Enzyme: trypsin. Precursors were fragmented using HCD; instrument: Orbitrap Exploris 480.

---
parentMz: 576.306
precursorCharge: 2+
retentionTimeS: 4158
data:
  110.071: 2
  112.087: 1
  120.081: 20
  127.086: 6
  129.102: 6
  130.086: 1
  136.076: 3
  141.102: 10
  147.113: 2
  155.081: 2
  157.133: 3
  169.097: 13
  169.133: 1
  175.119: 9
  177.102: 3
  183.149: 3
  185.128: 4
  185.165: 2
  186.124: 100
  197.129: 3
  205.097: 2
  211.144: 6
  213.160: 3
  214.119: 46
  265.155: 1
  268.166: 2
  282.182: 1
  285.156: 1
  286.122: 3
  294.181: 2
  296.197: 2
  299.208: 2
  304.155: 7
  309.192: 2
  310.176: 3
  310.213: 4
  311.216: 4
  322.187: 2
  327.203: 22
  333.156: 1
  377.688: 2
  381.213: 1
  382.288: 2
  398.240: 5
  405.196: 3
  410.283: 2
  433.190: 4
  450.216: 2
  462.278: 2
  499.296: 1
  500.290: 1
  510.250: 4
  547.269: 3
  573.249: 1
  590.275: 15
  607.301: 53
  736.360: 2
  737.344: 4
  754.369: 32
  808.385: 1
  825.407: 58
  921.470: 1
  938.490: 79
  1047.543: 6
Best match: NVLAFPGMFR
Certainty: high
Elemental formula: C54H82N14O12S; Monoisotopic mass: 1150.5957 Da; Share of listed intensity explained: 83%; Bonds covered: 7 of 9; Taxon: Dehalobacter restrictus; Measured neutral mass: 1150.597 Da; Residues whose order the peaks leave open: N1-V2, G7-M8
Fragment assignments: 186.124 a2; 938.490 y8; 825.407 y7; 607.301 y5; 214.119 b2; 754.369 y6; 327.203 b3; 120.081 immonium F; 590.275 y5-NH3; 175.119 y1; 304.155 y5 2+; 127.086 int. PG-CO; 398.240 b4; 185.128 int. LA; 510.250 y4; 737.344 y6-NH3; 433.190 int. FPGM; 286.122 int. PGM; 310.176 b3-NH3; 213.160 int. VL; 157.133 int. LA-CO; 155.081 int. PG; 309.192 b3-H2O; 185.165 int. VL-CO; 299.208 a3; 322.187 y2; 377.688 y6 2+; 381.213 b4-NH3; 808.385 y7-NH3; 112.087 immonium R-NH3; 921.470 y8-NH3